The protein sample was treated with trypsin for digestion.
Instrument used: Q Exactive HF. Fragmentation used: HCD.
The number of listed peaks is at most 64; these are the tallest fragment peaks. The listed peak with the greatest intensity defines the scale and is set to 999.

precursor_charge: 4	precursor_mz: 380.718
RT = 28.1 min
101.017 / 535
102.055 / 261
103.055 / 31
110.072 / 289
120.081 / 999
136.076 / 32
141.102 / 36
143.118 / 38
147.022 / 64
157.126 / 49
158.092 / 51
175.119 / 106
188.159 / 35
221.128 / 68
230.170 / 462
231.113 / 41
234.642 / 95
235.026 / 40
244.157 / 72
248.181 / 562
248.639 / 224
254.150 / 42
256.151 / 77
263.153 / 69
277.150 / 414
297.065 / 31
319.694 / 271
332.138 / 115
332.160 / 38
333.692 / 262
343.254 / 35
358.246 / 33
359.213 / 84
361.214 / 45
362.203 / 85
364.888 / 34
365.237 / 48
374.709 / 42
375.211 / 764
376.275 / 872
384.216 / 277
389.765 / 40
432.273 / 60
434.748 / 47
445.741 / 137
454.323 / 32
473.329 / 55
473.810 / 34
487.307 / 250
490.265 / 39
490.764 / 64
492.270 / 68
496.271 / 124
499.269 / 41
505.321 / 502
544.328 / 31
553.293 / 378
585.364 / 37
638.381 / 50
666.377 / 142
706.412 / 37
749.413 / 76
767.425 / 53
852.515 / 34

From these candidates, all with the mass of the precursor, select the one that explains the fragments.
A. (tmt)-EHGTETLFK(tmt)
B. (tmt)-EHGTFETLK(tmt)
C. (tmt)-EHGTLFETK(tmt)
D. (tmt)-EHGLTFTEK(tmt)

Option: D; peptide: (tmt)-EHGLTFTEK(tmt). Compare the matched b and y ions: 7 for A, 6 for B, 8 for C and 11 for D.

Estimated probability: 99%
Ion assignments: 376.275 y1, 505.321 y2, 359.213 b1, 496.271 b2, 248.639 b2^2+, 553.293 b3, 277.150 b3^2+, 666.377 b4, 333.692 b4^2+, 767.425 b5, 384.216 b5^2+, 487.307 y2-H2O, 244.157 y2-H2O^2+, 749.413 b5-H2O, 375.211 b5-H2O^2+, 499.269 b7-H2O^2+, 638.381 a4, 102.055 E immonium, 110.072 H immonium, 120.081 F immonium, 230.170 tag ion